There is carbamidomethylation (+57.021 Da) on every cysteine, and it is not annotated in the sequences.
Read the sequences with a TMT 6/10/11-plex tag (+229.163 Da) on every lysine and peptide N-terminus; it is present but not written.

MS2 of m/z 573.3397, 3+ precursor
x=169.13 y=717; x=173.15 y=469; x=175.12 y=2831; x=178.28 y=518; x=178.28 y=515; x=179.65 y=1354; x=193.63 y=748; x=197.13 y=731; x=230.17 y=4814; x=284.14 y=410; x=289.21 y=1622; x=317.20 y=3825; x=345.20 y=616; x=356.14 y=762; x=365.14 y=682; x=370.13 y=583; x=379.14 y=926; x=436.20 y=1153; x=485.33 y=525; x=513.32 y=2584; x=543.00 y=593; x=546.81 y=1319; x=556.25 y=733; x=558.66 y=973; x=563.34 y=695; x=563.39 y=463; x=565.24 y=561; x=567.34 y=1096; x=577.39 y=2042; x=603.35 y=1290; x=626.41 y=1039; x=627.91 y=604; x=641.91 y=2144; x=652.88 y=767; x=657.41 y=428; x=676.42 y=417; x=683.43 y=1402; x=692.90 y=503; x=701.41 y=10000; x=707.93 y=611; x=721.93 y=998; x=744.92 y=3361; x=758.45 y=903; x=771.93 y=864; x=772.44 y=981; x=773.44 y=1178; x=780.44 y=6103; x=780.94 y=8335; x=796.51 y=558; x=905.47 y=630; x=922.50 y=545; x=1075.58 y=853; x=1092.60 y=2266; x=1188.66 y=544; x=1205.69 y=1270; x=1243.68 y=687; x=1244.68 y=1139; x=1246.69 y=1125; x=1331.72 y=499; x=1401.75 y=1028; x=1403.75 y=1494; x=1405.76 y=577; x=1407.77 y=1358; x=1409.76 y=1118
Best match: SPVLGLKECTR
Reliability: very strong, 99%
Runners-up: none found
PTMs: only the fixed ones
Formula: C69[13C]8H134N18[15N]2O21S
Theoretical neutral mass: 1716.9962 Da
Intensity explained: 53%
Bonds covered: 10 of 10
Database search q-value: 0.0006
Peptide ends: one end was not made by the enzyme
Order taken from the database: none
Assignments:
175.12	y1
436.20	y3
565.24	y4
922.50	y5
1092.60	y7
546.81	y7^2
1205.69	y8
603.35	y8^2
652.88	y9^2
701.41	y10^2
317.20	b1
513.32	b3
626.41	b4
683.43	b5
796.51	b6
577.39	b7^2
641.91	b8^2
721.93	b9^2
905.47	y5-17
1075.58	y7-17
1188.66	y8-17
692.90	y10-17^2
289.21	a1
485.33	a3
567.34	prec-18^3
169.13	int(PV-28)
197.13	int(PV)
657.41	int(GLKE)
230.17	tag ion

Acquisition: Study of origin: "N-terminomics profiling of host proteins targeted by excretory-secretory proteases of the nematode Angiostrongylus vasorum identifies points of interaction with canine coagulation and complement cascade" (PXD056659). Organisms in this study: Canis lupus familiaris and Angiostrongylus vasorum. ProteoMiner enrichment, reduction/alkylation, TMT10plex N-terminal labelling, pooling, trypsin digestion, HPG-ALD polymer negative selection (TAILS), C18 cleanup; nanoLC C18 Orbitrap Fusion Lumos DDA, HCD, positive mode. Sample details: material: serum; health: healthy; tmt channels: Angiostrongylus vasorum ESP-treated and PBS control, 5 dogs each; extract: post-polymer N-terminal peptides (TAILS). Protein digestion was performed with trypsin. Run on Orbitrap Fusion Lumos, fragmented with HCD.